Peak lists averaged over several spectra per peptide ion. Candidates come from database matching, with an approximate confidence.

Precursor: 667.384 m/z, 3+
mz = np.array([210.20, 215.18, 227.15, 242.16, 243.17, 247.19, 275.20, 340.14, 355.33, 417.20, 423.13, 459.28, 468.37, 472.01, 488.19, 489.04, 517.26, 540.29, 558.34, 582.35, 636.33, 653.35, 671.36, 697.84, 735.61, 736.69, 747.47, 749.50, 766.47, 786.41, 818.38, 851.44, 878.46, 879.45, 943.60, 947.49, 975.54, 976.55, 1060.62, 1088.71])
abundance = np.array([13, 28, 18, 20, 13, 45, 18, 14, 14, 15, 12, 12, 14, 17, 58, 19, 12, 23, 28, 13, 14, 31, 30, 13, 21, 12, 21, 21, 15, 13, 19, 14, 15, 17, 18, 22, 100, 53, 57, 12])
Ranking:
- EISEVLLQLPEL[Label:13C(6)]QNIAGK [99%]
Elemental formula: C83[13C]6H152N22O29
Matched intensity: 50%
From protein: Uroporphyrinogen-III synthase (hemD, P09126)
Interpreted peaks:
| m/z | ion |
|---|---|
| 215.18 | a2 |
| 275.20 | y3 |
| 459.28 | b4 |
| 488.19 | y9^2 |
| 540.29 | b5-18 |
| 558.34 | b5 |
| 653.35 | b6-18 |
| 671.36 | b6 |
| 749.50 | y7 |
| 766.47 | b7-18 |
| 878.46 | y8 |
| 879.45 | y16^2 |
| 975.54 | y9 |
| 976.55 | y9 M+1 |
| 1088.71 | y10 |

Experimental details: organism=Escherichia coli. These are HCD spectra. Expect fragment mass errors of up to 0.5 m/z.